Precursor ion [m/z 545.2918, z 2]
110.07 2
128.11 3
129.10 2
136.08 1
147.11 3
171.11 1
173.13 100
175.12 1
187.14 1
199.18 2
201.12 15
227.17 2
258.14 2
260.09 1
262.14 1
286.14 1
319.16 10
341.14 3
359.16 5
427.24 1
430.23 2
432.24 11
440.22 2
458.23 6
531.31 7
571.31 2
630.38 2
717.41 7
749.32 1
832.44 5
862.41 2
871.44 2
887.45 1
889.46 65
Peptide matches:
1. SIGDSVVIGDK	0.99
Modifications: none | Chemical formula: C46H80N12O18 | Share of listed intensity explained: 88% | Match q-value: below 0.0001 | Order not shown by the fragments: S1-I2
Fragment matches:
110.07 2 ?
128.11 3 ?
129.10 2 y1-H2O
136.08 1 ?
147.11 3 y1
171.11 1 internal IG
173.13 100 a2
175.12 1 ?
187.14 1 ?
199.18 2 ?
201.12 15 b2
227.17 2 ?
258.14 2 b3
260.09 1 internal GDS
262.14 1 y2
286.14 1 internal IGD
319.16 10 y3
341.14 3 ?
359.16 5 internal GDSV
427.24 1 ?
430.23 2 ?
432.24 11 y4
440.22 2 ?
458.23 6 ?
531.31 7 y5
571.31 2 ?
630.38 2 y6
717.41 7 y7
749.32 1 ?
832.44 5 y8
862.41 2 ?
871.44 2 y9-H2O
887.45 1 ?
889.46 65 y9

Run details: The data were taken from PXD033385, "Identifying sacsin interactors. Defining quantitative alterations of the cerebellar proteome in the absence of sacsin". Species listed for the study: Homo sapiens and Mus musculus. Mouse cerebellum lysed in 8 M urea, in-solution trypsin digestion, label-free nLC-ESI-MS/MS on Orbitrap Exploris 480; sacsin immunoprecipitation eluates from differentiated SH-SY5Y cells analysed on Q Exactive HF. Conditions of this sample: strain: C57BL/6; material: cerebellum; genotype: wild type; extract: whole tissue lysate (8 M urea); method: Orbitrap Exploris 480. Digested with trypsin. Fragmentation = HCD.